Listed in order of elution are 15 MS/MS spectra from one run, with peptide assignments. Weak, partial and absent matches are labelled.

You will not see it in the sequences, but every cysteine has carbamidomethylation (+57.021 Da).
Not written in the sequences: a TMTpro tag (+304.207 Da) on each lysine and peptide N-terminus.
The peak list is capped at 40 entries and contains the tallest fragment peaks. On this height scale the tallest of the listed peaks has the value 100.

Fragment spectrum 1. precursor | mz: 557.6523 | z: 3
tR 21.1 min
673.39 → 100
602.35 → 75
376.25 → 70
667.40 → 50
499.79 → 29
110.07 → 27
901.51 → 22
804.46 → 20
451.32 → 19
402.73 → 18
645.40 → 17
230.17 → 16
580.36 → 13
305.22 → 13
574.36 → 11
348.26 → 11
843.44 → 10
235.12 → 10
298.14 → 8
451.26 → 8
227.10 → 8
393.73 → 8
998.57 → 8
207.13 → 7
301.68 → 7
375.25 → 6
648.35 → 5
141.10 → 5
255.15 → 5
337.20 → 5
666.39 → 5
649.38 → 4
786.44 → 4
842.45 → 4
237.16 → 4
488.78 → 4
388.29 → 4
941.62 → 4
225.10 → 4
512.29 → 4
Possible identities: {"APEAPPHSEK": 0.99}
Ion assignments: {"H immonium": 110.07, "internal-PH-CO": 207.13, "internal-HS": 225.10, "internal-PE": 227.10, "internal-PH": 235.12, "internal-PEA": 298.14, "cleaved tag": 305.22, "a1": 348.26, "b1": 376.25, "y4-H2O++": 393.73, "y4++": 402.73, "y5++": 451.26, "y1": 451.32, "y6++": 499.79, "a3": 574.36, "y2": 580.36, "b3": 602.35, "a4": 645.40, "y9++": 648.35, "y3": 667.40, "b4": 673.39, "y4-H2O": 786.44, "y4": 804.46, "y5": 901.51, "y6": 998.57}

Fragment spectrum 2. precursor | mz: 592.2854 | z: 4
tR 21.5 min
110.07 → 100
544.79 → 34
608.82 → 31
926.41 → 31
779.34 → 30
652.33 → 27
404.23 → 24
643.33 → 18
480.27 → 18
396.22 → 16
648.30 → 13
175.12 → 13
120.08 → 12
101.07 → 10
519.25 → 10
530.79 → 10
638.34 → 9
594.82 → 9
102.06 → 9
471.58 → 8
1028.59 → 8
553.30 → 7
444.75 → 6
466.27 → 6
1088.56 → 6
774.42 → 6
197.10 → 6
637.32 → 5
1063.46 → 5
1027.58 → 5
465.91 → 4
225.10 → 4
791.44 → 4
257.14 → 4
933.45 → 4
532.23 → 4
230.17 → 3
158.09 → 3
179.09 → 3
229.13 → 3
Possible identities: {"RGSGEPAEQSHFMEDGTAR": 0.99}
Ion assignments: {"Q immonium": 101.07, "E immonium": 102.06, "H immonium": 110.07, "F immonium": 120.08, "y1-NH3": 158.09, "y1": 175.12, "internal-SH-CO": 197.10, "internal-SH": 225.10, "y2-NH3": 229.13, "b5++": 396.22, "y4": 404.23, "b6++": 444.75, "b7++": 480.27, "y5": 519.25, "y9++": 532.23, "b8++": 544.79, "b9++": 608.82, "b10-H2O++": 643.33, "y6": 648.30, "b10++": 652.33, "y7": 779.34, "b5": 791.44, "y8": 926.41, "y9": 1063.46, "b8": 1088.56}

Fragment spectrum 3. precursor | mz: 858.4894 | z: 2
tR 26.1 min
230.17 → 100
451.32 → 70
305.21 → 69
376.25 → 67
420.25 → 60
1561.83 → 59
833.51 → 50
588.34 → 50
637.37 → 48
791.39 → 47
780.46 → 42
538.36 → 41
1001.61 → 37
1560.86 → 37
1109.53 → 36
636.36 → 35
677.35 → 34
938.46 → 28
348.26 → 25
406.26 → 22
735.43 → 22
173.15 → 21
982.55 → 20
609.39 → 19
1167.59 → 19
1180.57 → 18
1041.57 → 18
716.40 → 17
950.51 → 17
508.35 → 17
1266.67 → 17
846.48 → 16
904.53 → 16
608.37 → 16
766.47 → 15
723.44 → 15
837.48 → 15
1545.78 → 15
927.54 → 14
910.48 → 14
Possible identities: {"TTEVGSASEVK": 0.90}
Ion assignments: {"cleaved tag": 305.21, "b1": 406.26, "y1": 451.32, "a3": 608.37, "b3": 636.36, "b4": 735.43, "y4": 766.47, "b7": 950.51}
Apparently also in the isolation window: DQENFGNASK, 2+, precursor 859.45. Ions: y2 538.36, y4 723.44, y5 780.46, b4 791.39, b5 938.46, y7 1041.57, b7 1109.53

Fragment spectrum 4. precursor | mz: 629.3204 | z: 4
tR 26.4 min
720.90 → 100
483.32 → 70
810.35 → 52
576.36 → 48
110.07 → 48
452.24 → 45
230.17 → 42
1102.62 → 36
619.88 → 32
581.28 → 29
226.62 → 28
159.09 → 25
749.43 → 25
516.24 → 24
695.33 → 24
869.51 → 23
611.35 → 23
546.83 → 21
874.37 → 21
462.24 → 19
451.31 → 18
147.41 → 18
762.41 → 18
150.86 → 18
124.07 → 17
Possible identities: {"KVEWSSDTVDNEHM(ox)GR": 0.90}
Ion assignments: {"H immonium": 110.07, "W immonium": 159.09, "y4-CH4SO": 452.24, "b3++": 483.32, "y4": 516.24, "b4++": 576.36, "b5++": 619.88, "y6-CH4SO": 695.33, "b7++": 720.90, "y7-CH4SO": 810.35}

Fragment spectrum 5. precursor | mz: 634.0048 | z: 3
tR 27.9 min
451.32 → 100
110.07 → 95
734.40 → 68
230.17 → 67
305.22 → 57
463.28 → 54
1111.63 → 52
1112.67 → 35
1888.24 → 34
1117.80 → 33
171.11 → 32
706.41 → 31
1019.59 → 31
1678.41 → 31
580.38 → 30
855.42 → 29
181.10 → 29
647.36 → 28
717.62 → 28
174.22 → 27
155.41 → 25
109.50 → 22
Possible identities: {"SAPSSPTLDCEK": 0.90}
Ion assignments: {"cleaved tag": 305.22, "y1": 451.32, "b2": 463.28, "b4": 647.36, "a5": 706.41, "b5": 734.40, "y4": 855.42}

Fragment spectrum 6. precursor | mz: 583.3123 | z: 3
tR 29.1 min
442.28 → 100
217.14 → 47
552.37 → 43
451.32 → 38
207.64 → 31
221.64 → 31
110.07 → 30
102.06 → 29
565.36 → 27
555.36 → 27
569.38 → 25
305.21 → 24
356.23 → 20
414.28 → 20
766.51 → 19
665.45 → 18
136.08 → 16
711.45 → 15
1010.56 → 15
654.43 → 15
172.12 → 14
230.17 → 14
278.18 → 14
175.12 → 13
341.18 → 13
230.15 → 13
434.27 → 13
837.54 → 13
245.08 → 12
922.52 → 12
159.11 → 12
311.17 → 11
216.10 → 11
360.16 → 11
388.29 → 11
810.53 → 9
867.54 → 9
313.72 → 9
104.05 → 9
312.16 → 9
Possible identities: {"HLVGGTMDPFVDR": 0.90}
Ion assignments: {"M immonium": 104.05, "H immonium": 110.07, "y1": 175.12, "internal-GGT": 216.10, "b1++": 221.64, "b2++": 278.18, "cleaved tag": 305.21, "b4++": 356.23, "internal-DPF": 360.16, "a1": 414.28, "b1": 442.28, "b2": 555.36, "b3": 654.43, "b4": 711.45}

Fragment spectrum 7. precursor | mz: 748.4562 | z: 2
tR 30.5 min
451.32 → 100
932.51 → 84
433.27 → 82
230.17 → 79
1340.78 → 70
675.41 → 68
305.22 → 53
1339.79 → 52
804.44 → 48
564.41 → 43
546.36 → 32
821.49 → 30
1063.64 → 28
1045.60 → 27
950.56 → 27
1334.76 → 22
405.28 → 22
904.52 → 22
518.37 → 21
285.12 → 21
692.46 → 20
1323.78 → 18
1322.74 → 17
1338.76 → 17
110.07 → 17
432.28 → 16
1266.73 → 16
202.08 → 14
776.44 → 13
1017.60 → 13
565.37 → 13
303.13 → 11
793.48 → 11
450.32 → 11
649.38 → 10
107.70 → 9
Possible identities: {"QIEEQIK": 0.99}
Ion assignments: {"cleaved tag": 305.22, "a1": 405.28, "b1": 433.27, "y1": 451.32, "a2": 518.37, "b2": 546.36, "y2": 564.41, "b3": 675.41, "y3": 692.46, "b4": 804.44, "y4": 821.49, "b5": 932.51, "y5": 950.56, "a6": 1017.60, "b6": 1045.60, "y6": 1063.64}

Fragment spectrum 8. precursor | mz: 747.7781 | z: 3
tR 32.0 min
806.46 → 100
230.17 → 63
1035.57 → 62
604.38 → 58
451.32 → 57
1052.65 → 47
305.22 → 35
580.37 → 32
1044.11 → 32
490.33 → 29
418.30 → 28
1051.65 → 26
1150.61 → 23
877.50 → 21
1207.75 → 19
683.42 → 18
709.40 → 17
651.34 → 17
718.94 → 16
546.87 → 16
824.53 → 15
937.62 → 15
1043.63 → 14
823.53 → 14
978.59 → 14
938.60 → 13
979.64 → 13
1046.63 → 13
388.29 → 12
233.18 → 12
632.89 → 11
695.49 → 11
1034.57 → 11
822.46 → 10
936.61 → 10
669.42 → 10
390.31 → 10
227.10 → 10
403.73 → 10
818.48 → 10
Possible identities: {"LKELNGTAPEEK": 0.90}
Ion assignments: {"internal-PE": 227.10, "cleaved tag": 305.22, "a1": 390.31, "y4++": 403.73, "b1": 418.30, "y1": 451.32, "b3++": 490.33, "b4++": 546.87, "y2": 580.37, "y3": 709.40, "y4": 806.46, "y5": 877.50, "b3": 979.64, "y7": 1035.57}

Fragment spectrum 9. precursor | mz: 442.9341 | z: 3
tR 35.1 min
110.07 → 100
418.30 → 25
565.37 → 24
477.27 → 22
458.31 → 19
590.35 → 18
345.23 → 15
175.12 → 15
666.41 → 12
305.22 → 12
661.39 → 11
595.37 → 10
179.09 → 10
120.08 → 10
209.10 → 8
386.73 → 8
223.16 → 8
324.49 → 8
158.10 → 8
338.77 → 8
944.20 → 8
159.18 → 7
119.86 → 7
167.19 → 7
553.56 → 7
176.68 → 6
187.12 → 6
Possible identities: {"GDLAAHLGLR": 0.99}
Ion assignments: {"H immonium": 110.07, "y1-NH3": 158.10, "y1": 175.12, "internal-AH": 209.10, "cleaved tag": 305.22, "y3": 345.23, "y4": 458.31, "b2": 477.27, "b3": 590.35, "y5": 595.37, "b4": 661.39, "y6": 666.41}

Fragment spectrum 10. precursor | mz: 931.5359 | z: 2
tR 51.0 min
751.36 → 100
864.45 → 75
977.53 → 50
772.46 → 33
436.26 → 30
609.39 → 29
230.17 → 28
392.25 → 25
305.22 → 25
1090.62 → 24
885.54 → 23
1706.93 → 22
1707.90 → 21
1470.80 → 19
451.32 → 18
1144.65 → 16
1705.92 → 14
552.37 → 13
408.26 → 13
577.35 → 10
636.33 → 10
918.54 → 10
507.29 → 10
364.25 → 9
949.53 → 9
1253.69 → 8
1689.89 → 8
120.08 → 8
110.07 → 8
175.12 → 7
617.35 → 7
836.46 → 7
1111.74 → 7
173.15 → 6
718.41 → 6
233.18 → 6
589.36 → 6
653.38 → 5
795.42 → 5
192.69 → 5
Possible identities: {"MAEDLILYGTK": 0.99}
Ion assignments: {"cleaved tag": 305.22, "a1": 408.26, "b1": 436.26, "y1": 451.32, "b2": 507.29, "y2": 552.37, "y3": 609.39, "b3": 636.33, "b4": 751.36, "y4": 772.46, "a5": 836.46, "b5": 864.45, "y5": 885.54, "a6": 949.53, "b6": 977.53, "b7": 1090.62, "b8": 1253.69}
Apparently also in the isolation window: SPQTPELVEALAFR, 2+, precursor 931.52. Ions: y1 175.12, y5 577.35, b4 718.41, y8 918.54, y10 1144.65, y13 1470.80

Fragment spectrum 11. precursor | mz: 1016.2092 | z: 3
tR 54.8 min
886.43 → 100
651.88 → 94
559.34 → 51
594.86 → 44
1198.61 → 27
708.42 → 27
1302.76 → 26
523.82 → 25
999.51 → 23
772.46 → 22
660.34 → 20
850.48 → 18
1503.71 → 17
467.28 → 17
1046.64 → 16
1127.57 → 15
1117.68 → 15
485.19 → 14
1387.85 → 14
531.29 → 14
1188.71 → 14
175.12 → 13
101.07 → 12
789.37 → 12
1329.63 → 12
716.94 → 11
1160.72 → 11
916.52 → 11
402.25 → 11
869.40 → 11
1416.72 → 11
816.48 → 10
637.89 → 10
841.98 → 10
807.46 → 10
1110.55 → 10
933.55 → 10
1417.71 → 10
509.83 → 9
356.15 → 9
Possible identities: {"RVEMLLAANLQSSMAQLPEEELNR": 0.99}
Ion assignments: {"Q immonium": 101.07, "y1": 175.12, "internal-PEE": 356.15, "y3": 402.25, "b5++": 467.28, "internal-PEEE": 485.19, "b6++": 523.82, "y4": 531.29, "b7++": 559.34, "b8++": 594.86, "b9++": 651.88, "y5": 660.34, "b10++": 708.42, "b11++": 772.46, "y6": 789.37, "b12-NH3++": 807.46, "b13-H2O++": 850.48, "y7-NH3": 869.40, "y7": 886.43, "b5-NH3": 916.52, "b5": 933.55, "y8": 999.51, "b6": 1046.64, "y9-NH3": 1110.55, "b7": 1117.68, "y9": 1127.57, "a8": 1160.72, "b8": 1188.71, "y10": 1198.61, "b9": 1302.76, "y13": 1503.71}

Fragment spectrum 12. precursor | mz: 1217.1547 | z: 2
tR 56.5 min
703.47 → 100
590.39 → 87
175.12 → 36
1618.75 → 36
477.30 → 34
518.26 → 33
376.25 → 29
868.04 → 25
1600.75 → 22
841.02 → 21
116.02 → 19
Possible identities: {"ATLLLPPTLMAASSEDDIDR": 0.90}
Ion assignments: {"y1": 175.12, "b1": 376.25, "b2": 477.30, "y4": 518.26, "b3": 590.39, "b4": 703.47, "y15-NH3": 1600.75}

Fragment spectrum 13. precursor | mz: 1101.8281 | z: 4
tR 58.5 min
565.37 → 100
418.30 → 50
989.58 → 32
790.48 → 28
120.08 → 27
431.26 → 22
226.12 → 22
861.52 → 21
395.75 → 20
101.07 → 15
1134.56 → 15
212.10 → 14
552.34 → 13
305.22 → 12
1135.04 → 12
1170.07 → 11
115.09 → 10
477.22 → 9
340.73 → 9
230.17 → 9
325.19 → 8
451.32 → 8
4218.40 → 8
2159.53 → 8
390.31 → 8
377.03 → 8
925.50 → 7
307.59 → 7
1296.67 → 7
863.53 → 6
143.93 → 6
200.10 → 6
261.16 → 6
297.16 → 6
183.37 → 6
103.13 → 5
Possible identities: {"LFPQAQIQTVPNAGHWVHSDKPQDFMDAVTSFLA": 0.60}
Ion assignments: {"Q immonium": 101.07, "F immonium": 120.08, "internal-QA": 200.10, "internal-PN": 212.10, "internal-PQ": 226.12, "internal-PQA": 297.16, "cleaved tag": 305.22, "a1": 390.31, "b1": 418.30, "internal-PNAGH": 477.22, "b2": 565.37, "b4": 790.48, "b5": 861.52, "b6": 989.58}

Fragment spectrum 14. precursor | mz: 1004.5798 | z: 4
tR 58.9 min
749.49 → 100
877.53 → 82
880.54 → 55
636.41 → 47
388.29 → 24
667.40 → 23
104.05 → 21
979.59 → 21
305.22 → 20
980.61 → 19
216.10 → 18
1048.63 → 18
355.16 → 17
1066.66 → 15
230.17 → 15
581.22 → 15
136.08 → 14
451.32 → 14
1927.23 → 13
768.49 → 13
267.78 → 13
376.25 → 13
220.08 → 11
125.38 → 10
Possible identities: {"AFLLMVSQYQQPQENEVAVLLKPISEK": 0.90}
Ion assignments: {"M immonium": 104.05, "Y immonium": 136.08, "internal-SQ": 216.10, "cleaved tag": 305.22, "internal-PQE": 355.16, "b1": 376.25, "y1": 451.32, "b3": 636.41, "y3": 667.40, "b4": 749.49, "y8++": 768.49, "y5": 877.53, "b5": 880.54, "b6": 979.59, "b7-H2O": 1048.63}

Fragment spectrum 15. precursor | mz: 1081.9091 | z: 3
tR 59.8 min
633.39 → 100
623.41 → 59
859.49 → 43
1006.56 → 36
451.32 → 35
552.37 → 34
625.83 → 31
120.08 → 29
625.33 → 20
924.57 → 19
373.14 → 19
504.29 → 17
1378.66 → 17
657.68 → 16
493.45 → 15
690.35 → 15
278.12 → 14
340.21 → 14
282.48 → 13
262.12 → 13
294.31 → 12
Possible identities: {"TLNPEFNEEFFYEIELSTLATK": 0.90}
Ion assignments: {"F immonium": 120.08, "internal-FN": 262.12, "internal-NEE": 373.14, "y1": 451.32, "y2": 552.37, "y3": 623.41, "b3": 633.39, "b5": 859.49, "y6": 924.57, "b6": 1006.56, "b9": 1378.66}

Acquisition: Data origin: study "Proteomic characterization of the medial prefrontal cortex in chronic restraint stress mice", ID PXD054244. Sample organism: Mus musculus. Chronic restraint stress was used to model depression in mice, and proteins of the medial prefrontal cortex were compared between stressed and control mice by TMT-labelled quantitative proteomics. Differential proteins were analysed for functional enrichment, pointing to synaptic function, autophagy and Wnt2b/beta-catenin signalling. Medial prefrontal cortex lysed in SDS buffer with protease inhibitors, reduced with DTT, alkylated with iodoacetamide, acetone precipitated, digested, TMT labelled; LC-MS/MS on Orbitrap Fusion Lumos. Recorded for this sample: material: medial prefrontal cortex. Enzyme used for proteolysis: trypsin. Instrument | Orbitrap Fusion Lumos.